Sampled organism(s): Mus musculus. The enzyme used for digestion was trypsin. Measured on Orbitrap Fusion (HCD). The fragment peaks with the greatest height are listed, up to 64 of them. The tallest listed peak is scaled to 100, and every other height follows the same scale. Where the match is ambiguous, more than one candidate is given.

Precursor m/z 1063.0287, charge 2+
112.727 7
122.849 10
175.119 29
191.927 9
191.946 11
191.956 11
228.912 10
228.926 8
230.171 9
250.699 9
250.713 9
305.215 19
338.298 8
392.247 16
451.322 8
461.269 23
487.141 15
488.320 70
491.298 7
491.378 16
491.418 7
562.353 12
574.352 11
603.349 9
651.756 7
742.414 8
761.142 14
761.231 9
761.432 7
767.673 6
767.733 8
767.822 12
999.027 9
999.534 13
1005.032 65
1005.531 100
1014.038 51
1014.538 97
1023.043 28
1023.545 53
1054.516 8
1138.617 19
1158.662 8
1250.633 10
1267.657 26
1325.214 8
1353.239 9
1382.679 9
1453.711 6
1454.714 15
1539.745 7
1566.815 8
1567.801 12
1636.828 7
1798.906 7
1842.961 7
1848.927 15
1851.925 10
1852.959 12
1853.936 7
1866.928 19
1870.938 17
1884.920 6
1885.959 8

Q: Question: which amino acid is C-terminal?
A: Arginine, i.e. R.

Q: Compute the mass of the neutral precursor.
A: First m/z − 1.00728, then × 2: 2124.043 Da.

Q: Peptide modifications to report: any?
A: Yes; a TMTpro tag on the N-terminus and phosphorylation on S2.

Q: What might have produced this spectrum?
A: [+304.2071]-SS[+79.9663]IADEGTYTLDSILR - fairly confident

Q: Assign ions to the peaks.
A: y(1)+ (175.119); cleaved tag (305.215); b(1)+ (392.247); b(2)-H3PO4+ (461.269); y(4)+ (488.320); b(3)-H3PO4+ (574.352); y(5)+ (603.349); parent-H3PO4++ (1014.038); parent-H3PO4++ isotope (1014.538); parent-NH3++ (1054.516); y(10)+ (1138.617); y(11)-NH3+ (1250.633); y(11)+ (1267.657); y(12)+ (1382.679); y(13)+ (1453.711); b(12)-H3PO4+ (1539.745); y(14)+ (1566.815); b(15)-H3PO4+ (1852.959)

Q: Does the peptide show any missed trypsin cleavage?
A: No missed sites.

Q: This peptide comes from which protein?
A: Unconventional myosin-Va (Myo5a, Q99104), residues 1649 to 1664.

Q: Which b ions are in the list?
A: b1.

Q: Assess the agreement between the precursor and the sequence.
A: +5.5 ppm, based on a calculated m/z of 1063.0229.